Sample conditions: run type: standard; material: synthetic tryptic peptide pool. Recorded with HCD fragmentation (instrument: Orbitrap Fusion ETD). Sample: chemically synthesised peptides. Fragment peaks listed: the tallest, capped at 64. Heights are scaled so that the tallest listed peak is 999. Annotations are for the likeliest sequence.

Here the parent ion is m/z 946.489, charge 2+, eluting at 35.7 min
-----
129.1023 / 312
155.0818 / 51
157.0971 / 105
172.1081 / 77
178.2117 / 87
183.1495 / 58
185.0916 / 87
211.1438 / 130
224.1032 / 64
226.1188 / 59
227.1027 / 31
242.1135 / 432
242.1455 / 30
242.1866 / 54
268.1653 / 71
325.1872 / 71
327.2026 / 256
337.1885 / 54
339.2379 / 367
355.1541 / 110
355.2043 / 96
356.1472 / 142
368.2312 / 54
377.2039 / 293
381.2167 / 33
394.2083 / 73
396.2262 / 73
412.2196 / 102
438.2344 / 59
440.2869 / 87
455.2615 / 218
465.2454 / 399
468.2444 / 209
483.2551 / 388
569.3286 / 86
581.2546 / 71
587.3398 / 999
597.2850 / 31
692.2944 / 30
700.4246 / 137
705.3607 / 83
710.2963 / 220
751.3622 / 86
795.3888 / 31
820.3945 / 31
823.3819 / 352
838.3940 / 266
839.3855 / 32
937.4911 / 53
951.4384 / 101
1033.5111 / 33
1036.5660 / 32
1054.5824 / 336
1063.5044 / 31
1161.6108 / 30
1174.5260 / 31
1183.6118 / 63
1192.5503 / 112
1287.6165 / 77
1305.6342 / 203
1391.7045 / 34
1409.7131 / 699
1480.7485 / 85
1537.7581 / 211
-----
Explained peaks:
377.2039 y3 +KTE
587.3398 y5 +PL
700.4246 y6 +I
1054.5824 y9 +PQE
1183.6118 y10 +E
1409.7131 y12 +PE
705.3607 y12++
1480.7485 y13 +A
1537.7581 y14 +G
185.0916 b2 +SP
242.1135 b3 +G
412.2196 b5 +LG
483.2551 b6 +A
838.3940 b9 +PEE
1063.5044 b11 +PQ
1192.5503 b12 +E
1305.6342 b13 +I
569.3286 y5-H2O
1036.5660 y9-H2O
1391.7045 y12-H2O
224.1032 b3-H2O
337.1885 b4-H2O
394.2083 b5-H2O
465.2454 b6-H2O
1174.5260 b12-H2O
1287.6165 b13-H2O
157.0971 a2
455.2615 a6
937.4911 p-H2O++
155.0818 internal PG
183.1495 internal IP-CO
211.1438 internal IP
226.1188 internal PQ
227.1027 internal PE
242.1455 internal LGA
242.1866 internal LK
268.1653 internal PGL
325.1872 internal PGLG
339.2379 internal PLK
356.1472 internal PEE
396.2262 internal PGLGA
440.2869 internal PLKT
468.2444 internal PQEI
581.2546 internal PEEPQ
710.2963 internal PEEPQE
839.3855 b9 13C
Interpretation: SPGLGAPEEPQEIPLKTE
Conf.: confident
Monoisotopic mass: 1890.9575 Da | Cleavages seen: 11 of 17 | Neutral mass: 1890.963 Da